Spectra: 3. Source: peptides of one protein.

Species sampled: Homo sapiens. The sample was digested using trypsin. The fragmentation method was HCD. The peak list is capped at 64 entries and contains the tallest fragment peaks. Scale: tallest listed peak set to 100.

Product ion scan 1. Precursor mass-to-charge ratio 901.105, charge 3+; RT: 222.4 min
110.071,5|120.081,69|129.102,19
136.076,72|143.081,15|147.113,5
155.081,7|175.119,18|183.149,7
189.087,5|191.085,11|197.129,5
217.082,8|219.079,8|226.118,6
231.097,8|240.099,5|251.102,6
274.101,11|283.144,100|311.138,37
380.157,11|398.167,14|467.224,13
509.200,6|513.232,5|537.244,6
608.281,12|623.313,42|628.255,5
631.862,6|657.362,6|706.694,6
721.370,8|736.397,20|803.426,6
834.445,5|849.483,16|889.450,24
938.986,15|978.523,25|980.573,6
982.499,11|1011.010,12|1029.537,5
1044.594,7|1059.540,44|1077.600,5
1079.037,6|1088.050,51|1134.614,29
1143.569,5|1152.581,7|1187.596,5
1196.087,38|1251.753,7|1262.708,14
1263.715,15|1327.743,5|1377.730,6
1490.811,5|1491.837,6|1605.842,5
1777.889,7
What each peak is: 175.119 y1 +R, 467.224 y3 +YE, 623.313 y5 +GV, 736.397 y6 +L, 849.483 y7 +L, 978.523 y8 +E, 1077.600 y9 +V, 1134.614 y10 +G, 1262.708 y11 +K, 631.862 y11^2+, 1377.730 y12 +D, 1490.811 y13 +L, 1605.842 y14 +D, 803.426 y14^2+, 1777.889 y16 +GD, 889.450 y16^2+, 938.986 y17^2+ +V, 982.499 y18^2+ +S, 1011.010 y19^2+ +G, 1059.540 y20^2+ +P, 1088.050 y21^2+ +G, 1152.581 y22^2+ +E, 1196.087 y23^2+ +S, 311.138 b2 +FY, 398.167 b3 +S, 1079.037 y21-18^2+, 1143.569 y22-18^2+, 380.157 b3-18, 509.200 b4-18, 283.144 a2, 155.081 int GP, 189.087 int SE-28, 217.082 int SE, 251.102 int YS, 274.101 int SEG, 513.232 int PGSVGD, 120.081 immonium F, 136.076 immonium Y, 1263.715 y11 13C
Shortlist:
#1 FYSEGPGSVGDDLDKGVELLGVYER	very strong, 99%

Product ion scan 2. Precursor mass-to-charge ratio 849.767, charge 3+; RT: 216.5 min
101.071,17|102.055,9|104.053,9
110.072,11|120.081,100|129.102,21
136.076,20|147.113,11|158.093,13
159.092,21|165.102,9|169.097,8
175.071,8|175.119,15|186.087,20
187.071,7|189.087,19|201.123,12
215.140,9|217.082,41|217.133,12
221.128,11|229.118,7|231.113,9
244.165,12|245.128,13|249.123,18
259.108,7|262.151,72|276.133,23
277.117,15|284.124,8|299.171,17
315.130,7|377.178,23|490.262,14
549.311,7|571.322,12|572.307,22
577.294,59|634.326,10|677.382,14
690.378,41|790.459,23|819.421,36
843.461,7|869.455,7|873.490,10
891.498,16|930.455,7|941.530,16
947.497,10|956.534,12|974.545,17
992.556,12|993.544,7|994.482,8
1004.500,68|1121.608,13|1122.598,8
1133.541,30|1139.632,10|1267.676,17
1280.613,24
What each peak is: 175.119 y1 +R, 262.151 y2 +S, 377.178 y3 +D, 490.262 y4 +L, 577.294 y5 +S, 690.378 y6 +I, 819.421 y7 +E, 1004.500 y9 +GQ, 1133.541 y10 +E, 1280.613 y11 +F, 186.087 b2 +NA, 299.171 b3 +L, 549.311 b5 +IH, 790.459 b7 +QL, 891.498 b8 +T, 992.556 b9 +T, 1267.676 b11 +FQ, 245.128 y2-17, 930.455 y8-17, 873.490 b8-18, 974.545 b9-18, 1121.608 b10-18, 1122.598 b10-17, 158.093 a2, 187.071 int EG, 201.123 int IS, 215.140 int LT, 221.128 int TF-28, 229.118 int LD, 231.113 int TF-18, 249.123 int TF, 259.108 int FE-18, 276.133 int FQ, 277.117 int FE, 315.130 int EGQ, 101.071 immonium Q, 102.055 immonium E, 110.072 immonium H, 120.081 immonium F
Shortlist:
#1 NALIHQLTTFQFEGQEISLDSR	very strong, 99%

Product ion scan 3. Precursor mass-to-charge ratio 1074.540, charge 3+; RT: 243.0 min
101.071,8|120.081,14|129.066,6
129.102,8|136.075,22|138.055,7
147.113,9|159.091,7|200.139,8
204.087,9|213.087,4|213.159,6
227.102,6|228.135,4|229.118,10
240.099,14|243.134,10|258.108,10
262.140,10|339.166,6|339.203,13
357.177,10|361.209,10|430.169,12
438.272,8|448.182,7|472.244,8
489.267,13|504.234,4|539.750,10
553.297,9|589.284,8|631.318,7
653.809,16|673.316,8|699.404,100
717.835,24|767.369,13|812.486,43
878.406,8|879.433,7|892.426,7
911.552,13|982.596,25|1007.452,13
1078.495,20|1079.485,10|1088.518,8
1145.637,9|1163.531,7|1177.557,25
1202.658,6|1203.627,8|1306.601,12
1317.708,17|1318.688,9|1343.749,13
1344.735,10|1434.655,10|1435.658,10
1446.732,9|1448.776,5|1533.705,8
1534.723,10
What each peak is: 147.113 y1 +K, 262.140 y2 +D, 361.209 y3 +V, 489.267 y4 +Q, 699.404 y6 +PI, 812.486 y7 +L, 911.552 y8 +V, 982.596 y9 +A, 1145.637 y10 +Y, 1202.658 y11 +G, 1317.708 y12 +N[Deamidated], 1446.732 y13 +E, 631.318 b5, 892.426 b7 +FN, 1007.452 b8 +D, 504.234 b8^2+, 1078.495 b9 +A, 539.750 b9^2+, 1177.557 b10 +V, 589.284 b10^2+, 1306.601 b11 +E, 653.809 b11^2+, 1434.655 b12 +Q, 717.835 b12^2+, 1533.705 b13 +V, 767.369 b13^2+, 129.102 y1-18, 472.244 y4-17, 120.081 b2-17^2+, 879.433 b15-18^2+, 200.139 int QV-28, 213.087 int PD, 213.159 int VL, 228.135 int QV, 229.118 int VE, 240.099 int EQ-18, 243.134 int LE, 258.108 int EQ, 339.166 int VEQ-18, 339.203 int PIQ, 357.177 int VEQ, 438.272 int PIQV, 448.182 int FNDA, 553.297 int PIQVD, 101.071 immonium Q, 136.075 immonium Y, 1435.658 b12 13C
Shortlist:
#1 VRYPDFNDAVEQVLEEN[Deamidated]GYAVLPIQVDK	very strong, 99%

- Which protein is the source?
  Dynein axonemal heavy chain 10 (DNAH10, Q8IVF4).